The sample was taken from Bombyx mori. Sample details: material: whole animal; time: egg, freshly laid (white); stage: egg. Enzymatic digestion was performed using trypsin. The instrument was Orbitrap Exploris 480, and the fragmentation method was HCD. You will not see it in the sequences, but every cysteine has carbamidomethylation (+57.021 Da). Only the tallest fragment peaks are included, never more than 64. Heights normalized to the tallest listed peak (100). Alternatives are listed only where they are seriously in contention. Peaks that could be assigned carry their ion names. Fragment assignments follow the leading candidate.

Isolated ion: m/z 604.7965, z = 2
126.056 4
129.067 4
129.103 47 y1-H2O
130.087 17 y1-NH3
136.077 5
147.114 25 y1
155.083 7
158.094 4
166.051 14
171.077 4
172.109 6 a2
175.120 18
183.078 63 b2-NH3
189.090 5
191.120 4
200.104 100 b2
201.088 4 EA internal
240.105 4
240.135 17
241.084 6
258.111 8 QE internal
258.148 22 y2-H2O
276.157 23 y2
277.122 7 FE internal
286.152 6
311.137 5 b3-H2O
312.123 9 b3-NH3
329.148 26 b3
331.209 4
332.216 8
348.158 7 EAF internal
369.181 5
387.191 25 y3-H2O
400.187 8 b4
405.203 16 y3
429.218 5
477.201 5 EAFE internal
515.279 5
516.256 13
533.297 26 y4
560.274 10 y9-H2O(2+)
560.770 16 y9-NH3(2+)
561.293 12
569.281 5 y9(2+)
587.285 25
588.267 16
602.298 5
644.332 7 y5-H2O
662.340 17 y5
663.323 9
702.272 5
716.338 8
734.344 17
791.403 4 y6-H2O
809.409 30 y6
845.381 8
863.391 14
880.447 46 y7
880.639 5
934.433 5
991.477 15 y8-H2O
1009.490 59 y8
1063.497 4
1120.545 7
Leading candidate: AQEAFEKEEK
Reliability: 0.99
Next best: none close
Chemical formula: C52H81N13O20; Calculated mass: 1207.5721 Da; Precursor error: +5.3 ppm; Matched intensity: 70%; Bond coverage: 9 of 9; Precursor neutral mass: 1207.578 Da; Residues whose order the peaks leave open: none